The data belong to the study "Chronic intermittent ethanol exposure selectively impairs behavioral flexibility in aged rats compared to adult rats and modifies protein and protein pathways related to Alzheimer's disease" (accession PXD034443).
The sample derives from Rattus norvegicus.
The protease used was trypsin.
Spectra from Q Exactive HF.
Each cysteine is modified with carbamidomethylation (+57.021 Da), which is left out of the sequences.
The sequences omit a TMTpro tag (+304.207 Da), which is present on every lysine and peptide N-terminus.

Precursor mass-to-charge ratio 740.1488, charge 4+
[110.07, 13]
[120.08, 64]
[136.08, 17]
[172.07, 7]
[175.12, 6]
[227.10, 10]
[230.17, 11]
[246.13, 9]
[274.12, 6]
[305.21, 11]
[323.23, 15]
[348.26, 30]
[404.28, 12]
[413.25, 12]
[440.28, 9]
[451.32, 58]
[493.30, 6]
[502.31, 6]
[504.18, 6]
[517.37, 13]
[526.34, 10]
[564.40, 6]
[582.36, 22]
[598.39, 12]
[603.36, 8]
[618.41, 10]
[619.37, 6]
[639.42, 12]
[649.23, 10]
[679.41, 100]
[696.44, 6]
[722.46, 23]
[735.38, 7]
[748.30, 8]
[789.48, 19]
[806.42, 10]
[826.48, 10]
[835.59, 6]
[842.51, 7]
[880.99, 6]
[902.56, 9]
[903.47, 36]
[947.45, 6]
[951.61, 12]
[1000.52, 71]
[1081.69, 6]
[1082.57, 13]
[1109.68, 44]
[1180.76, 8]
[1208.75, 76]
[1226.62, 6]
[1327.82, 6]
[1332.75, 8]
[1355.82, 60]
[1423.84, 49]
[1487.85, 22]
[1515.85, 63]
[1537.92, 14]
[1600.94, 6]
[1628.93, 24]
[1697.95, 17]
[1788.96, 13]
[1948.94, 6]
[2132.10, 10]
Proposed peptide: KVDSAVFCLCLDDFPMK
Match confidence: 0.95
PTMs: only the fixed ones
Formula: C114[13C]21H216N24[15N]6O36S3
Calculated mass: 2956.5682 Da
Error: -0.7 ppm
Share of listed intensity explained: 59%
Bonds covered: 11 of 16
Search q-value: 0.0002
Protein's organism: Rattus norvegicus
Neutral mass: 2956.566 Da
Order not shown by the fragments: K1-D3, S4-A5, L11-D13
Interpreted peaks: 679.41 y3, 1208.75 b6, 1000.52 b12-NH3++, 120.08 immonium F, 1515.85 b8, 1355.82 b7, 451.32 y1, 1109.68 b5, 1628.93 b9, 582.36 y2, 1487.85 a8, 1788.96 b10, 951.61 b3, 305.21 whole tag, 2132.10 b13, 826.48 y4, 246.13 internal-CL-CO, 1180.76 a6, 274.12 internal-CL, 1327.82 a7, 1600.94 a9, 504.18 internal-CLDD, 1081.69 a5